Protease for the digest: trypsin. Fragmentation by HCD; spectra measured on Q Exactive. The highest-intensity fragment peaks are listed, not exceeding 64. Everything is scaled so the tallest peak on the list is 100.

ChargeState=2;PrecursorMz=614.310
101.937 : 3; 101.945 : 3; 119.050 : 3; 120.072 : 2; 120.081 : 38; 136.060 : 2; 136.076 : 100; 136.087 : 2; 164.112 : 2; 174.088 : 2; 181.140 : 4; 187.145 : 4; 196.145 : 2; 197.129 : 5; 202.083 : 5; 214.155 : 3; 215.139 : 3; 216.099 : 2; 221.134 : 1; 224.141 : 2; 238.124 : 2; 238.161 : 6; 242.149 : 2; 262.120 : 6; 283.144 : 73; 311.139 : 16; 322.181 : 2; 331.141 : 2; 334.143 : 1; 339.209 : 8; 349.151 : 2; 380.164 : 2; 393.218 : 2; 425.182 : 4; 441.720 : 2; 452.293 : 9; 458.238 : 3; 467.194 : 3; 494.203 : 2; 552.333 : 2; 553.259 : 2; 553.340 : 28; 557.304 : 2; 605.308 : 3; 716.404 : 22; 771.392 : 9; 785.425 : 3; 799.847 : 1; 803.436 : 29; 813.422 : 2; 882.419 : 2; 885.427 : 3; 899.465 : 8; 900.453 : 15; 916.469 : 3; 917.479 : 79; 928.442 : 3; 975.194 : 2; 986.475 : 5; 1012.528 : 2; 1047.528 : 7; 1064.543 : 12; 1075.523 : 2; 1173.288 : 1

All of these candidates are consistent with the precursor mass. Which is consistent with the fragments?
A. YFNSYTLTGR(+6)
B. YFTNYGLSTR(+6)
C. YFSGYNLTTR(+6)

Answer A: YFNSYTLTGR(+6). Ion matches (b and y): 11 for A, 4 for B and 4 for C.

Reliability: 0.99
Fragment matches: imm Y 136.076 | y8 917.479 | a2 283.144 | imm F 120.081 | y7 803.436 | y5 553.340 | y6 716.404 | b2 311.139 | y8-NH3 900.453 | y9 1064.543 | y4 452.293 | y3 339.209 | y8-H2O 899.465 | y9-NH3 1047.528 | int FN 262.120 | y2 238.161 | int NS 202.083 | int TL-H2O 197.129 | y1 181.140 | int TL-CO 187.145 | b3 425.182 | parent-H2O^2 605.308 | int TL 215.139 | y7-H2O 785.425 | y1-NH3 164.112 | b4-H2O 494.203 | y7-H2O^2 393.218 | int NS-CO 174.088 | int FNS 349.151 | y3-NH3 322.181 | int FNS-H2O 331.141 | y2-NH3 221.134